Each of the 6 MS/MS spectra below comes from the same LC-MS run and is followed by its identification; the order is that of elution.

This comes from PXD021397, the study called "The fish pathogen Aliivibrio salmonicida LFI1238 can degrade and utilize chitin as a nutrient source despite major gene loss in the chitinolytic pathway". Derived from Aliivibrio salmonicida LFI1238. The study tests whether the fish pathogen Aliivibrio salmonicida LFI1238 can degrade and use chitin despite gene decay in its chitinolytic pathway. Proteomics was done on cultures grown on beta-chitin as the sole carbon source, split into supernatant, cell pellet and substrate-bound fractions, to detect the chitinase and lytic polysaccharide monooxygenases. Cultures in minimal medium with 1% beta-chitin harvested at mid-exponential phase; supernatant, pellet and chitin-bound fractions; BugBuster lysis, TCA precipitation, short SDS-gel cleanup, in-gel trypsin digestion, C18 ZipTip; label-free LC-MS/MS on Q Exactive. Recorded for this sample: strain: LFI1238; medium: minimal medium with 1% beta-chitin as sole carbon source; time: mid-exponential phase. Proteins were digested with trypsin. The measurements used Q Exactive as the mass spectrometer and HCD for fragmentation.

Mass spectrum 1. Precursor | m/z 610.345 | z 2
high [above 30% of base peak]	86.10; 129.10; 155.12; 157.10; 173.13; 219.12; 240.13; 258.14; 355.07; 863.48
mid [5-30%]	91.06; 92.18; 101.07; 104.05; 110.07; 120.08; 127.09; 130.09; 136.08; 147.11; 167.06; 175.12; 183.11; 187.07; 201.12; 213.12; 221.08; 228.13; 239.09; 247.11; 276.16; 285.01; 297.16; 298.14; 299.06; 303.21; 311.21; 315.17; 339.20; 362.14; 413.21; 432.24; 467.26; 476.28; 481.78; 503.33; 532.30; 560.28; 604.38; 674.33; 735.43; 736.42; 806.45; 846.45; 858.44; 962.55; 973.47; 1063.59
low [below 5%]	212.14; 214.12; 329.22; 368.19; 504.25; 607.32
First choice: GVTVGAMTSLRK
Probability: 0.99
Other contenders: none close
Elemental formula: C51H94N16O16S
Order not fixed by the main ion series: G1-V2, A6-M7, S9-L10
Peak identities: imm. L/I 86.10, imm. M 104.05, a2 129.10, y1-NH3 130.09, y1 147.11, b2 157.10, internal VT-CO 173.13, internal VT-H2O 183.11, internal VT 201.12, internal VGA 228.13, b3-H2O 240.13, b3 258.14, y2 303.21, b4-H2O 339.20, y8²⁺ 432.24, b6-H2O 467.26, y9²⁺ 481.78, y4 503.33, y10²⁺ 532.30, y5 604.38, y7 806.45, y8-NH3 846.45, y8 863.48, y9 962.55, y10 1063.59
Likely also present: M[+15.9949]VDALNFHEK [z=2] - b2 247.11, y2 276.16, b3 362.14, y3 413.21, y4 560.28, y5 674.33, y7 858.44, y8 973.47

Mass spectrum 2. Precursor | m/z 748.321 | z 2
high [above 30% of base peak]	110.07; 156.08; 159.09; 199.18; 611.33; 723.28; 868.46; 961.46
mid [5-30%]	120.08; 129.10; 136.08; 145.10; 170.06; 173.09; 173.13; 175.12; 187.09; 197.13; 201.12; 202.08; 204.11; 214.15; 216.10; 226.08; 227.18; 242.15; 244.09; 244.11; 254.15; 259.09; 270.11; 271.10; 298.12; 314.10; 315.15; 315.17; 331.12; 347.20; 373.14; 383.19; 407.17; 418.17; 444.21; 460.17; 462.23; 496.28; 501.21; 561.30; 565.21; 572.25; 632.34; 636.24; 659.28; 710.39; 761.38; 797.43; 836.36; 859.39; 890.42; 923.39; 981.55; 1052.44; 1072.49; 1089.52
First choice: ISNEESISAM[+15.9949]FDH
Probability: 0.99
Other contenders: none close
Elemental formula: C62H94N16O25S
Order not fixed by the main ion series: I1-S2
Peak identities: imm. H 110.07, imm. F 120.08, y1 156.08, a2 173.13, b2 201.12, y2 271.10, b3 315.17, internal SNE 331.12, internal NEE 373.14, y3 418.17, b4 444.21, internal SNEE 460.17, y4-CH4SO 501.21, y4 565.21, y5-CH4SO 572.25, y5 636.24, y6-CH4SO 659.28, y6 723.28, y7 836.36, y8-CH4SO 859.39, y8 923.39, y9 1052.44

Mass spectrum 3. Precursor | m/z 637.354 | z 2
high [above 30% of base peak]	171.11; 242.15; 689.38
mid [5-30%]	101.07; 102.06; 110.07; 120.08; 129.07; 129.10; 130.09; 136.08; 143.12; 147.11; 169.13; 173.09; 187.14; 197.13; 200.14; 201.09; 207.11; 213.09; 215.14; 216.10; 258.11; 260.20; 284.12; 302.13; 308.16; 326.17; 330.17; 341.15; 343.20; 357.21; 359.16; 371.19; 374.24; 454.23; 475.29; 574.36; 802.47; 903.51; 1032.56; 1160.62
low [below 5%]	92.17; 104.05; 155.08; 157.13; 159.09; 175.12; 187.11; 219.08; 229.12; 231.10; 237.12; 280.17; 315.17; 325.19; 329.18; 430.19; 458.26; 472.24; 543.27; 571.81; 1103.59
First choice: IGAETIDVTNIK
Probability: 0.99
Other contenders: none close
Elemental formula: C55H96N14O20
Order not fixed by the main ion series: none
Peak identities: internal GA-CO 101.07, imm. E 102.06, internal GA 129.07, y1-H2O 129.10, y1-NH3 130.09, a2 143.12, y1 147.11, b2 171.11, internal AE-CO 173.09, internal TI-CO 187.14, internal TI-H2O 197.13, internal AE 201.09, internal ET-H2O 213.09, internal TI 215.14, internal TN 216.10, internal ID 229.12, internal ET 231.10, b3 242.15, internal GAE 258.11, y2 260.20, internal AET-H2O 284.12, internal AET 302.13, internal VTN 315.17, internal TNI 329.18, internal TID 330.17, a4 343.20, y3-NH3 357.21, internal GAET 359.16, b4 371.19, y3 374.24, internal DVTN 430.19, b5-H2O 454.23, y4-NH3 458.26, b5 472.24, y4 475.29, y11-H2O²⁺ 571.81, y5 574.36, y6 689.38, y7 802.47, y8 903.51, y9 1032.56, y10 1103.59, y11 1160.62

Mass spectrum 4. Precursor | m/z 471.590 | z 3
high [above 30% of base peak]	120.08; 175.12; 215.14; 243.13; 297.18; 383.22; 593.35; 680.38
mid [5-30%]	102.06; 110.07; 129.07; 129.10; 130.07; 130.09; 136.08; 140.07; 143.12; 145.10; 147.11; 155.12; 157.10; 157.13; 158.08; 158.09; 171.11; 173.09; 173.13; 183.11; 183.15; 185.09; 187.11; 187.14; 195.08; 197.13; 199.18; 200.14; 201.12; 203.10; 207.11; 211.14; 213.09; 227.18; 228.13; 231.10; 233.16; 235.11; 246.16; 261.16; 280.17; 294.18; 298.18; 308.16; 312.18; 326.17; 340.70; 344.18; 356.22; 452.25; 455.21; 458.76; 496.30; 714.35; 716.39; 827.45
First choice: ETLEIFSPLAHR
Probability: 0.99
Other contenders: none close
Elemental formula: C64H101N17O19
Order not fixed by the main ion series: E1-T2, E4-I5
Peak identities: a1 102.06, imm. H 110.07, imm. F 120.08, internal SP-CO 157.10, y1-NH3 158.09, y1 175.12, internal PL-CO 183.15, internal SP 185.09, internal TL-CO 187.14, internal TL-H2O 197.13, a2 203.10, internal FS-CO 207.11, internal PL 211.14, b2-H2O 213.09, internal TL 215.14, b2 231.10, internal IF-CO 233.16, internal FS 235.11, internal LE 243.13, internal IF 261.16, internal SPL-H2O 280.17, y5²⁺ 297.18, internal SPL 298.18, y2 312.18, b3-H2O 326.17, y6²⁺ 340.70, b3 344.18, internal LEI 356.22, y3 383.22, b4-H2O 455.21, y4 496.30, y5 593.35, y6 680.38, y7 827.45

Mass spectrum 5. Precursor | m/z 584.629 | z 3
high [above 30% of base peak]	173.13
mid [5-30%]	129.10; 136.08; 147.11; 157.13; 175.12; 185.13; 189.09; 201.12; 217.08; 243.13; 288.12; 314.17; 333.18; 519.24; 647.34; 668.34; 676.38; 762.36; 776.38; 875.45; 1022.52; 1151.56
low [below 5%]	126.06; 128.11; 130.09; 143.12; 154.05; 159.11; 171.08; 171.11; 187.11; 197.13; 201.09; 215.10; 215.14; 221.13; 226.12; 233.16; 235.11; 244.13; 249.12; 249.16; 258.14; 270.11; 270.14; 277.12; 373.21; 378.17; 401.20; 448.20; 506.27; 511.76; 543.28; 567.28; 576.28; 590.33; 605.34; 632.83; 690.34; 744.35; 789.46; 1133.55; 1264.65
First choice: SLSEALEFIDKADGEK
Probability: 0.99
Other contenders: none close
Elemental formula: C76H122N18O29
Order not fixed by the main ion series: S1-L2, S3-E4, G14-E15
Peak identities: y1-H2O 129.10, y1-NH3 130.09, y1 147.11, internal AL-CO 157.13, a2 173.13, internal AL 185.13, internal SE-CO 189.09, internal EA 201.09, b2 201.12, internal LE-CO 215.14, internal SE 217.08, internal LE 243.13, internal DK 244.13, internal EF-CO 249.12, y2-H2O 258.14, internal SEA-H2O 270.11, b3-H2O 270.14, internal EF 277.12, internal SEA 288.12, internal EAL 314.17, y3 333.18, internal LSEA 401.20, y4 448.20, y9²⁺ 511.76, y5 519.24, y10-H2O²⁺ 567.28, y10²⁺ 576.28, y11²⁺ 632.83, y6 647.34, y12²⁺ 668.34, y7-H2O 744.35, y7 762.36, y14²⁺ 776.38, y8 875.45, y9 1022.52, y10-H2O 1133.55, y10 1151.56, y11 1264.65
Likely also present: VDYLAVSFPR [z=2] - y1 175.12, b2 215.10, b3 378.17, y4 506.27, y5 605.34, y6 676.38, y7 789.46

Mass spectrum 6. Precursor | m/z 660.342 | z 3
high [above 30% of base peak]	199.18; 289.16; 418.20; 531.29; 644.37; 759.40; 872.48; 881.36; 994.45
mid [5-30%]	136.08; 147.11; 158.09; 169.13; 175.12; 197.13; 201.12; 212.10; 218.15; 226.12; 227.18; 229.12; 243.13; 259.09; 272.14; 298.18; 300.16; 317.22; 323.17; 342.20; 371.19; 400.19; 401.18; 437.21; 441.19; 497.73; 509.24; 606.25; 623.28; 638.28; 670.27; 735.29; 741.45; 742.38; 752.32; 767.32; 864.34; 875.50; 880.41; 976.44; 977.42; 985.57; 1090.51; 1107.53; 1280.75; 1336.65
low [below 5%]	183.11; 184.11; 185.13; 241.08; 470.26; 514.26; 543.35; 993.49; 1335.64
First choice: NPPQGEEELLLDLLENR
Probability: 0.99
Other contenders: none close
Elemental formula: C85H139N23O31
Order not fixed by the main ion series: N1-P2, P3-Q4, G5-E6
Peak identities: y1-NH3 158.09, y1 175.12, a2 184.11, internal LL-CO 199.18, internal LD-CO 201.12, b2 212.10, internal PQ 226.12, internal LL 227.18, internal LD 229.12, internal EE-H2O 241.08, internal EL 243.13, internal EE 259.09, y2-NH3 272.14, y2 289.16, internal PPQ 323.17, internal LLD 342.20, y3-H2O 400.19, y3-NH3 401.18, y3 418.20, b4 437.21, internal LLEN 470.26, internal PPQGE 509.24, y4-NH3 514.26, y4 531.29, b6-NH3 606.25, b6 623.28, internal PPQGEE 638.28, y5 644.37, internal PQGEEE 670.27, b7-NH3 735.29, y6-NH3 742.38, b7 752.32, y6 759.40, b8-NH3 864.34, y7 872.48, b8 881.36, b9-H2O 976.44, b9-NH3 977.42, y8 985.57, b9 994.45, b10-NH3 1090.51, b10 1107.53, b12 1335.64, b12 iso1 1336.65